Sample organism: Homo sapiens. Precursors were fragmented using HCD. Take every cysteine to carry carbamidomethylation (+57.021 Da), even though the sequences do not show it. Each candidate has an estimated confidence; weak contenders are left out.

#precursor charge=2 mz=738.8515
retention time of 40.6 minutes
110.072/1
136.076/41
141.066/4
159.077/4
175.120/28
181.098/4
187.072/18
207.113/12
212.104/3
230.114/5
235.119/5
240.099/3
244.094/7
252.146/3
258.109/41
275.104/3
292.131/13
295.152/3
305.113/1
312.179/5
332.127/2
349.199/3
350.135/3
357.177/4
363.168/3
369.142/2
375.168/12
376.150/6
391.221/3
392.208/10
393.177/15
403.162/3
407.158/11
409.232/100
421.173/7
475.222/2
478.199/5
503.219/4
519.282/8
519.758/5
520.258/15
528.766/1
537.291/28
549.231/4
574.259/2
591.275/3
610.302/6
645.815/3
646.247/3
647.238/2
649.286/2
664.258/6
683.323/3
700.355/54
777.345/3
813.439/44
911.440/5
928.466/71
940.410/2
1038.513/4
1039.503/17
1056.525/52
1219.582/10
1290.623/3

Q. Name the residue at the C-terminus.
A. Arginine, R.

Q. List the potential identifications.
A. ADAYQDLYQPHR [confident]

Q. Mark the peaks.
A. Imm-H (110.072), Imm-Y (136.076), a2 (159.077), y1 (175.120), b2 (187.072), a3 (230.114), int PH (235.119), b3-H2O (240.099), int QD (244.094), b3 (258.109), int YQ (292.131), y2-NH3 (295.152), y2 (312.179), int DAY (350.135), int QDL (357.177), int AYQ (363.168), y3-H2O (391.221), y3-NH3 (392.208), a4 (393.177), b4-H2O (403.162), int YQD (407.158), y3 (409.232), b4 (421.173), y4-H2O (519.282), y8-H2O 2+ (519.758), y8 2+ (528.766), y4 (537.291), b5 (549.231), y9 2+ (610.302), y10 2+ (645.815), b6-H2O (646.247), b6-NH3 (647.238), b6 (664.258), y5-NH3 (683.323), y5 (700.355), b7 (777.345), y6 (813.439), y7-NH3 (911.440), y7 (928.466), b8 (940.410), y8-H2O (1038.513), y8-NH3 (1039.503), y8 (1056.525), y9 (1219.582), y10 (1290.623)

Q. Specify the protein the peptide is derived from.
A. Voltage-dependent L-type calcium channel subunit beta-3 (CACNB3, P54284), residues 430 to 441.

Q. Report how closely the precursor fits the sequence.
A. The error is +6.2 ppm relative to the theoretical m/z of 738.8469.

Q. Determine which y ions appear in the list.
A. y1, y2, y3, y4, y5, y6, y7, y8, y9 and y10.

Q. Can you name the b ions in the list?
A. b2, b3, b4, b5, b6, b7 and b8.